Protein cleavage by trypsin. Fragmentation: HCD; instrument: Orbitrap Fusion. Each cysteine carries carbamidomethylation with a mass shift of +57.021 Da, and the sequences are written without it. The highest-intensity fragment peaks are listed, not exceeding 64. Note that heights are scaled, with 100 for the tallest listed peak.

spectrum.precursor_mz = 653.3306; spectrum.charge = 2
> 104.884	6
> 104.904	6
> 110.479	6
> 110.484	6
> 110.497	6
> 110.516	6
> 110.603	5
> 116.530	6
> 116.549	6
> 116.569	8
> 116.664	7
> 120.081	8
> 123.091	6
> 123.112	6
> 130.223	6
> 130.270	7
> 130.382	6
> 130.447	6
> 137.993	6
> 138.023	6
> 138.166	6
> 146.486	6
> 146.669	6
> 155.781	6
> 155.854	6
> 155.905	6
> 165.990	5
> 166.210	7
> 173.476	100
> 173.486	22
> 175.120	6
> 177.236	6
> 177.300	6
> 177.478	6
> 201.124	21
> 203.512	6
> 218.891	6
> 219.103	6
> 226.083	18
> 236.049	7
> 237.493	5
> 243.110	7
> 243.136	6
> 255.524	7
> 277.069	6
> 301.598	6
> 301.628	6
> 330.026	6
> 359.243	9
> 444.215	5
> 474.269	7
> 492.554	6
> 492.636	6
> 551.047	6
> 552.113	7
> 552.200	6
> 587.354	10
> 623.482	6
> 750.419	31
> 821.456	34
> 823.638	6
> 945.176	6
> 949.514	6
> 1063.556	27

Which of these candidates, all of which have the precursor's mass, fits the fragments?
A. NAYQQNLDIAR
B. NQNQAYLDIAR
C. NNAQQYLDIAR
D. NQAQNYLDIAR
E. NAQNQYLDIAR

Final answer: B, NQNQAYLDIAR. Matches among the b and y ions: 4 for A, 9 for B, 5 for C, 7 for D and 5 for E.

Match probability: 0.99
Peak identities:
821.456  y7
750.419  y6
1063.556  y9
226.083  b2-NH3
587.354  y5
359.243  y3
474.269  y4
243.110  b2
175.120  y1
949.514  y8